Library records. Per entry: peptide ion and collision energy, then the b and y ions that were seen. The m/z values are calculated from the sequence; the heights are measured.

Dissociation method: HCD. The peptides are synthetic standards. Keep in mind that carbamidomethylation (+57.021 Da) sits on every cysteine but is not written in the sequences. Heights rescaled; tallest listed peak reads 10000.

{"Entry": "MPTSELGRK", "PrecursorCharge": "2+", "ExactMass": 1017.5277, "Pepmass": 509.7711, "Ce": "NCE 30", "peaks": [[147.11,274,"y1"],[229.10,718,"b2"],[330.15,840,"b3"],[345.20,100,"y6²⁺"],[360.24,651,"y3"],[395.72,991,"y7²⁺"],[417.18,69,"b4"],[436.72,285,"b8²⁺"],[444.25,10000,"y8²⁺"],[473.32,1037,"y4"],[546.22,158,"b5"],[602.36,824,"y5"],[689.39,2676,"y6"],[790.44,4050,"y7"],[872.43,64,"b8"],[887.49,3396,"y8"]]}

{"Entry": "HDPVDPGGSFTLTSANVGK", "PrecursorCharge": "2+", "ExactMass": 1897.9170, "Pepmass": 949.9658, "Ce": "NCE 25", "peaks": [[204.13,1318,"y2"],[253.09,10000,"b2"],[303.20,573,"y3"],[417.25,556,"y4"],[449.21,767,"b4"],[488.28,565,"y5"],[564.24,9468,"b5"],[575.31,558,"y6"],[662.81,468,"b13²⁺"],[668.35,479,"y14²⁺"],[823.92,2693,"y17²⁺"],[848.40,614,"b17²⁺"],[881.44,727,"y18²⁺"],[1335.69,9229,"y14"],[1450.72,984,"y15"],[1646.84,4783,"y17"],[1695.80,525,"b17"]]}

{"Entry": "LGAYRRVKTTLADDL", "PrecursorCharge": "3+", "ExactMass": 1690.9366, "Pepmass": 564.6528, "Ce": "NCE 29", "peaks": [[132.10,1884,"y1"],[171.11,109,"b2"],[242.15,73,"b3"],[247.13,1318,"y2"],[359.21,40,"b6²⁺"],[362.16,107,"y3"],[433.19,44,"y4"],[472.79,71,"b8²⁺"],[488.27,93,"y9²⁺"],[561.31,40,"b5"],[573.84,333,"b10²⁺"],[630.38,1135,"b11²⁺"],[665.90,2058,"b12²⁺"],[723.41,4758,"b13²⁺"],[780.93,10000,"b14²⁺"],[789.93,299,"y14²⁺"]]}

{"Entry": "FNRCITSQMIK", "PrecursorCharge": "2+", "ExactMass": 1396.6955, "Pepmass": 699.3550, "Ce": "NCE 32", "peaks": [[147.11,10000,"y1"],[260.20,3438,"y2"],[391.24,1934,"y3"],[396.69,986,"b6²⁺"],[418.22,949,"b3"],[440.21,1215,"b7²⁺"],[504.24,3042,"b8²⁺"],[569.76,1202,"b9²⁺"],[578.25,940,"b4"],[606.33,870,"y5"],[691.33,5464,"b5"],[707.38,1234,"y6"],[792.38,2313,"b6"],[879.41,2191,"b7"],[980.49,1522,"y8"],[1007.47,7324,"b8"],[1138.51,8345,"b9"],[1251.60,3394,"b10"]]}

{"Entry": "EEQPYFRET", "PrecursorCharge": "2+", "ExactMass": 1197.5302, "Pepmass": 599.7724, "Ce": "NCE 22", "peaks": [[120.07,188,"y1"],[249.11,94,"y2"],[259.09,540,"b2"],[358.17,99,"y5²⁺"],[387.15,1372,"b3"],[405.21,1436,"y3"],[406.70,2490,"y6²⁺"],[470.73,760,"y7²⁺"],[535.25,64,"y8²⁺"],[540.24,177,"b8²⁺"],[552.28,1360,"y4"],[647.27,76,"b5"],[715.34,700,"y5"],[812.39,10000,"y6"],[940.45,855,"y7"],[950.44,114,"b7"],[1079.48,64,"b8"]]}

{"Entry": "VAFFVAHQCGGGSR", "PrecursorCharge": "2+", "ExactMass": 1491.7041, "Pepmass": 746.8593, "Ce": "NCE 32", "peaks": [[171.11,2634,"b2"],[175.12,842,"y1"],[262.15,249,"y2"],[318.18,5259,"b3"],[319.17,850,"y3"],[376.19,269,"y4"],[429.69,2534,"y8²⁺"],[433.22,950,"y5"],[465.20,1040,"y9²⁺"],[465.25,1954,"b4"],[514.74,1781,"y10²⁺"],[564.32,642,"b5"],[588.27,2250,"y11²⁺"],[593.25,2800,"y6"],[635.36,387,"b6"],[661.81,3210,"y12²⁺"],[697.33,1356,"y13²⁺"],[721.30,5273,"y7"],[772.41,365,"b7"],[858.36,7310,"y8"],[900.47,309,"b8"],[929.40,10000,"y9"],[1028.47,4475,"y10"],[1175.54,2300,"y11"],[1322.61,897,"y12"],[1393.64,233,"y13"]]}

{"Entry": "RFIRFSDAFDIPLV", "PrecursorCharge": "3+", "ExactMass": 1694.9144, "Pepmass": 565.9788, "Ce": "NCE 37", "peaks": [[118.09,282,"y1"],[231.17,189,"y2"],[287.18,66,"b4²⁺"],[328.22,415,"y3"],[417.26,50,"b3"],[461.75,983,"b7²⁺"],[497.27,220,"b8²⁺"],[570.80,289,"b9²⁺"],[628.31,10000,"b10²⁺"],[684.86,1172,"b11²⁺"],[733.38,198,"b12²⁺"],[789.92,87,"b13²⁺"],[976.50,98,"y9"],[1255.62,42,"b10"]]}

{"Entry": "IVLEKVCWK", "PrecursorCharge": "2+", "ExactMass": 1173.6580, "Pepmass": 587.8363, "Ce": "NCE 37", "peaks": [[147.11,1940,"y1"],[213.16,9448,"b2"],[326.24,634,"b3"],[333.19,2791,"y2"],[360.70,853,"y5²⁺"],[425.22,679,"y6²⁺"],[455.29,298,"b4"],[481.76,3025,"y7²⁺"],[493.22,10000,"y3"],[531.29,1963,"y8²⁺"],[583.38,143,"b5"],[592.29,5938,"y4"],[682.45,271,"b6"],[720.39,5552,"y5"],[842.48,225,"b7"],[849.43,6255,"y6"],[962.51,8350,"y7"],[1061.58,1317,"y8"]]}

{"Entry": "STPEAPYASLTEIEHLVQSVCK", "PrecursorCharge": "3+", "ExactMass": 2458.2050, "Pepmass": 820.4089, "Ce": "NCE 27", "peaks": [[147.11,151,"y1"],[189.09,1300,"b2"],[307.14,801,"y2"],[406.21,169,"y3"],[415.18,218,"b4"],[485.76,221,"y8²⁺"],[486.22,363,"b5"],[493.24,330,"y4"],[606.82,166,"y10²⁺"],[621.30,442,"y5"],[720.37,646,"y6"],[721.87,168,"y12²⁺"],[778.41,118,"y13²⁺"],[821.93,672,"y14²⁺"],[833.45,251,"y7"],[857.45,683,"y15²⁺"],[938.98,449,"y16²⁺"],[970.51,465,"y8"],[987.50,10000,"y17²⁺"],[1023.02,4313,"y18²⁺"],[1087.54,1108,"y19²⁺"],[1099.56,331,"y9"],[1136.07,4145,"y20²⁺"],[1212.64,222,"y10"],[1341.68,168,"y11"],[1442.73,320,"y12"],[1555.81,92,"y13"],[1642.85,85,"y14"],[1876.95,69,"y16"]]}